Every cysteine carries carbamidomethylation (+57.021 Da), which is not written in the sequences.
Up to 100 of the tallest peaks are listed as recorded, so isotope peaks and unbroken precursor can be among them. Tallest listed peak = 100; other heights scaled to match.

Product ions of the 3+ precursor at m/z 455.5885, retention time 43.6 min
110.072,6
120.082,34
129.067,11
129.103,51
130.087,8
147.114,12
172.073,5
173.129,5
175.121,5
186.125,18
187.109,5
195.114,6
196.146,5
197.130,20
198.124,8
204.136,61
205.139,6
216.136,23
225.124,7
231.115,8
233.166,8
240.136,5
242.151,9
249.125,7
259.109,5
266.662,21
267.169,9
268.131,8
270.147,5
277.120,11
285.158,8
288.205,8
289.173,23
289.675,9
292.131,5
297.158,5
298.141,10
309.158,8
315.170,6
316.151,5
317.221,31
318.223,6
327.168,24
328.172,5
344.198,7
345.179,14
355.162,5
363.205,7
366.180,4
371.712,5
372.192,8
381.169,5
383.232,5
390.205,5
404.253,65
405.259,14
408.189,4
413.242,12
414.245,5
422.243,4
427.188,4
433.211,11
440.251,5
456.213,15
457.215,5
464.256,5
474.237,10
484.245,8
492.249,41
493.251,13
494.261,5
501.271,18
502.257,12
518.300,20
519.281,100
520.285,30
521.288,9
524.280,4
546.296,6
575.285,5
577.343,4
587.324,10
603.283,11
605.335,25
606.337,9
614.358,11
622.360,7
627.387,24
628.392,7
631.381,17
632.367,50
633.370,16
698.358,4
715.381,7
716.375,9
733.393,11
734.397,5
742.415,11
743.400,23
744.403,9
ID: SKEFLQIN[+0.9840]SLGK
Confidence: 99%
Theoretical neutral mass: 1363.7347 Da | Precursor error: +6.5 ppm | Intensity explained: 69% | Observed mass: 1363.744 Da | Residues whose order the peaks leave open: S1-K2
Assigned peaks:
mz,ion
120.082,immonium F
129.103,y1-H2O
130.087,y1-NH3
147.114,y1
186.125,y2-H2O
187.109,y2-NH3
198.124,b2-H2O
204.136,y2
205.139,y2 iso1
216.136,b2
242.151,LQ internal
249.125,EF-CO internal
259.109,EF-H2O internal
277.120,EF internal
298.141,IN[+0.9840]S-H2O internal
316.151,IN[+0.9840]S internal
317.221,y3
318.223,y3 iso1
327.168,b3-H2O
328.172,b3-H2O iso1
345.179,b3
371.712,y7-H2O++
372.192,EFL-H2O internal
390.205,EFL internal
404.253,y4
405.259,y4 iso1
464.256,a4
474.237,b4-H2O
492.249,b4
493.251,b4 iso1
501.271,y5-H2O
502.257,y5-NH3
518.300,KEFL internal
519.281,y5
520.285,y5 iso1
521.288,y5 iso2
577.343,a5
587.324,b5-H2O
605.335,b5
606.337,b5 iso1
614.358,y6-H2O
632.367,y6
633.370,y6 iso1
715.381,b6-H2O
733.393,b6
734.397,b6 iso1
742.415,y7-H2O
743.400,y7-NH3
744.403,y7-NH3 iso1

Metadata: Source species: Homo sapiens. Digest: trypsin. Ions fragmented via HCD.